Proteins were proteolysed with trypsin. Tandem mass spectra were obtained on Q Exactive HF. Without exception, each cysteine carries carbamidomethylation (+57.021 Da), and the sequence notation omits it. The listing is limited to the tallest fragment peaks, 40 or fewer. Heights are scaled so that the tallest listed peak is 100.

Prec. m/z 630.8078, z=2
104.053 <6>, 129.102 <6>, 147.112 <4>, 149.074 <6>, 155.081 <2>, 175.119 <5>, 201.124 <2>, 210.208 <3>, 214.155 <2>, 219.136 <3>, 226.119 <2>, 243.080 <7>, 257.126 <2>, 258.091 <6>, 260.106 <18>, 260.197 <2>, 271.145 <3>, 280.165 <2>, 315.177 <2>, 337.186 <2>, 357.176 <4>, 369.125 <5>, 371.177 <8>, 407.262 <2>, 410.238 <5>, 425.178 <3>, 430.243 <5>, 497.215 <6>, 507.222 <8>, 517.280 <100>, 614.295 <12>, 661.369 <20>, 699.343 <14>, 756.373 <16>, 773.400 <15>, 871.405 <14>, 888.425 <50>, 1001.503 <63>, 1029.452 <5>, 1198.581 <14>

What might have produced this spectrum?
MQIDQQPCLK, secure

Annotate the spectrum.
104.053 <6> immonium M, 129.102 <6> y1-H2O, 147.112 <4> y1, 149.074 <6> unassigned, 155.081 <2> unassigned, 175.119 <5> unassigned, 201.124 <2> unassigned, 210.208 <3> unassigned, 214.155 <2> unassigned, 219.136 <3> unassigned, 226.119 <2> int QP, 243.080 <7> b2-NH3, 257.126 <2> int QQ, 258.091 <6> int PC, 260.106 <18> b2, 260.197 <2> y2, 271.145 <3> unassigned, 280.165 <2> unassigned, 315.177 <2> unassigned, 337.186 <2> unassigned, 357.176 <4> int QID, 369.125 <5> unassigned, 371.177 <8> int PCL, 407.262 <2> unassigned, 410.238 <5> unassigned, 425.178 <3> unassigned, 430.243 <5> unassigned, 497.215 <6> unassigned, 507.222 <8> unassigned, 517.280 <100> y4, 614.295 <12> unassigned, 661.369 <20> unassigned, 699.343 <14> unassigned, 756.373 <16> y6-NH3, 773.400 <15> y6, 871.405 <14> y7-NH3, 888.425 <50> y7, 1001.503 <63> y8, 1029.452 <5> unassigned, 1198.581 <14> unassigned

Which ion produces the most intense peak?
The peak at m/z 517.280 is the ion y4, which here means the last 4 residues (PCLK), charge 1+.

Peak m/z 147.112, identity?
That peak, m/z 147.112, is y1: the last residue (K), charge 1+.

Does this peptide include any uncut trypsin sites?
The peptide contains none.